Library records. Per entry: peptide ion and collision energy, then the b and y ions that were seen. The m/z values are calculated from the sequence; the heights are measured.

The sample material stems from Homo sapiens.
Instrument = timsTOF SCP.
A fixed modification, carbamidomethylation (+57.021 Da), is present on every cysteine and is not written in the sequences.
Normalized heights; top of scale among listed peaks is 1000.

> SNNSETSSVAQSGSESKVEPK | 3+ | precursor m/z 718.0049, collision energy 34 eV
244.166	315 [y2]
316.125	315 [b3]
373.208	753 [y3]
403.157	740 [b4]
472.277	568 [y4]
524.269	765 [y10++]
532.200	518 [b5]
588.299	926 [y11++]
600.372	556 [y5]
623.817	1000 [y12++]
633.247	537 [b6]
673.352	518 [y13++]
687.404	117 [y6]
716.868	457 [y14++]
760.384	734 [y15++]
810.907	938 [y16++]
816.446	414 [y7]
875.429	611 [y17++]
918.945	370 [y18++]
954.924	278 [b19++]
960.500	512 [y9]
975.966	772 [y19++]
1047.532	265 [y10]
1175.590	309 [y11]

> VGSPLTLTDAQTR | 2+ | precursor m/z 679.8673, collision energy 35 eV
404.225	624 [y3]
454.266	881 [b5]
475.262	1000 [y4]
555.314	514 [b6]
590.289	835 [y5]
668.398	101 [b7]
691.337	642 [y6]
769.445	504 [b8]
804.421	385 [y7]
905.469	165 [y8]
955.509	358 [b10]
1018.553	101 [y9]
1115.605	358 [y10]

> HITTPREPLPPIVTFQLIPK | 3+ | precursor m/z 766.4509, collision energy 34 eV
244.166	505 [y2]
251.150	307 [b2]
352.198	429 [b3]
357.250	165 [y3]
418.225	604 [b7++]
470.334	330 [y4]
523.293	486 [b9++]
529.834	47 [y9++]
571.819	448 [b10++]
620.346	231 [b11++]
626.887	1000 [y11++]
776.946	316 [b14++]
850.480	382 [b15++]
945.577	113 [y8]
971.051	557 [b17++]
1024.101	269 [y18++]
1045.579	297 [b9]
1699.953	42 [b15]

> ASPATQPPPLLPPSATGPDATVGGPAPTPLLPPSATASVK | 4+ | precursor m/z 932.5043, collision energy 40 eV
428.214	815 [b5]
429.240	966 [y9++]
485.782	849 [y10++]
556.273	555 [b6]
590.850	1000 [y12++]
653.325	462 [b7]
689.901	571 [y14++]
750.378	168 [b8]
760.420	571 [y8]
802.456	874 [y17++]
830.967	319 [y18++]
857.473	798 [y9]
880.501	689 [y19++]
960.515	84 [b10]
1072.583	605 [y23++]
1073.599	504 [b11]
1101.094	748 [y24++]
1151.618	975 [y25++]
1180.694	546 [y12]
1378.794	496 [y14]

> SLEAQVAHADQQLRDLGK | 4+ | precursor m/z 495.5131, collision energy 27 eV
317.218	768 [y3]
415.248	679 [y7++]
432.245	1000 [y4]
479.277	179 [y8++]
572.309	821 [y10++]
588.346	750 [y5]
640.839	884 [y11++]
676.357	777 [y12++]
701.430	839 [y6]
957.548	794 [y8]
1072.575	554 [y9]

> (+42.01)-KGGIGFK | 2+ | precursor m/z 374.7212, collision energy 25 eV
228.134	235 [b2]
285.156	548 [b3]
294.181	735 [y2]
351.203	1000 [y3]
464.287	639 [y4]
521.308	934 [y5]

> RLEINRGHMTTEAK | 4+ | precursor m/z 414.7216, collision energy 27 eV
347.193	664 [y3]
391.735	942 [b6++]
399.235	808 [b3]
420.246	731 [b7++]
448.240	817 [y4]
488.775	1000 [b8++]
549.288	817 [y5]
626.362	961 [b5]
629.322	990 [y11++]
655.343	885 [b11++]
680.328	317 [y6]

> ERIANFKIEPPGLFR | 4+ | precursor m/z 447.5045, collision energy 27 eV
322.187	844 [y2]
430.243	679 [b7++]
435.271	252 [y3]
464.766	826 [y8++]
470.272	440 [b4]
486.785	500 [b8++]
492.293	1000 [y4]
551.306	436 [b9++]
584.315	624 [b5]
589.346	330 [y5]
599.833	532 [b10++]
659.369	179 [y11++]
731.383	385 [b6]
859.478	229 [b7]

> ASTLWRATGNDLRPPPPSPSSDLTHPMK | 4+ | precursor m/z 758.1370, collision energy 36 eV
363.702	70 [y6++]
512.265	736 [y4]
556.774	674 [y10++]
613.313	535 [y5]
721.879	845 [b13++]
745.869	1000 [y14++]
959.500	822 [b18++]
1112.541	783 [y10]
1173.565	364 [b11]